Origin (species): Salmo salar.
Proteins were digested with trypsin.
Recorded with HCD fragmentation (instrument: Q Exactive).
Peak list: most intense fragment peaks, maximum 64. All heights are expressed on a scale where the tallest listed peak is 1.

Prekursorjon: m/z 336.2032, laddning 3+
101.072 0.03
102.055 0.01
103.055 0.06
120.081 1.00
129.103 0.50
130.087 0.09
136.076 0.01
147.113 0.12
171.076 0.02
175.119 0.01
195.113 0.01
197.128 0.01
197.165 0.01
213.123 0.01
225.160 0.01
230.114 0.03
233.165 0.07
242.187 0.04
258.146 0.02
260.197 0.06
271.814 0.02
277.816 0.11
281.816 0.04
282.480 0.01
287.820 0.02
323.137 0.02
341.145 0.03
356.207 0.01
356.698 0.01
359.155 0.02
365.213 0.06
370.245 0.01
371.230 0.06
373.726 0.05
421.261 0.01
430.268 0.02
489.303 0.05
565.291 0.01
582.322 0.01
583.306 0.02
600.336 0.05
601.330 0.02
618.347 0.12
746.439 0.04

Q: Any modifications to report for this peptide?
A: Nope.

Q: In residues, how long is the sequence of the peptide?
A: The peptide has 8 residues.

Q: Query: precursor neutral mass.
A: Take the m/z, subtract 1.00728, multiply what remains by 3, and you get 1005.588 Da.

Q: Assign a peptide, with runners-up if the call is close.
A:
1) FLKETQLK | confident

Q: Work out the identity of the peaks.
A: y1 (147.113); y2 (260.197); y4 (489.303); y5 (618.347); y6 (746.439); y6^2 (373.726); y7^2 (430.268); y1-H2O (129.103); y1-NH3 (130.087); y2-H2O (242.187); y3-H2O (370.245); y3-NH3 (371.230); y5-H2O (600.336); y6-NH3^2 (365.213); y7-H2O^2 (421.261); b5-H2O (601.330); a2 (233.165); internal-TQ (230.114); internal-KE (258.146); internal-ETQ-H2O (341.145); internal-ETQ (359.155); Imm-Q (101.072); Imm-E (102.055); Imm-F (120.081)

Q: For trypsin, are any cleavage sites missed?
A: Yes: after K3 (1 in all).

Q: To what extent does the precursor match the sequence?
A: The mass error is +1.9 ppm, as the calculated m/z is 336.2026.

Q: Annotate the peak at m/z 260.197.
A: The peak at m/z 260.197 belongs to y2, i.e. the last 2 residues (LK), charge 1+.